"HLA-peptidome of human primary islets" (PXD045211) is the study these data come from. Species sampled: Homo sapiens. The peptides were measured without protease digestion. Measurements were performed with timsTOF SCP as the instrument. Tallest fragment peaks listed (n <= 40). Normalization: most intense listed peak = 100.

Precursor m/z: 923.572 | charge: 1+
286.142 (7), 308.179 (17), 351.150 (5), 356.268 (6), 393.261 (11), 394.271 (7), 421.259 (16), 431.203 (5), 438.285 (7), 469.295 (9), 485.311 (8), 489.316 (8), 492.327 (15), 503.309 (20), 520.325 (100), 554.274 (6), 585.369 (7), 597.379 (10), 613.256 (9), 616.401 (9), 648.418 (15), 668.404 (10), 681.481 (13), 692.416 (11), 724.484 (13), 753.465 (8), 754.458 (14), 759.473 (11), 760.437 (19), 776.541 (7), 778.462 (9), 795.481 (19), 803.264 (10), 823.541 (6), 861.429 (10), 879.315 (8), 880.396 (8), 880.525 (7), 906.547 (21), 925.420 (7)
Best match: LGHLVKEK
Confidence in the match: very high, 99%
PTMs: none; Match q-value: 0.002; Organism: Homo sapiens; Observed mass: 922.565 Da
Fragment assignments: b3 (308.18), a4 (393.26), b4 (421.26), y4-H2O (485.31), a5 (492.33), y4 (503.31), b5 (520.33), y5 (616.40), b6 (648.42), y6 (753.47), b7-H2O (759.47), b7-NH3 (760.44), p-NH3 (906.55)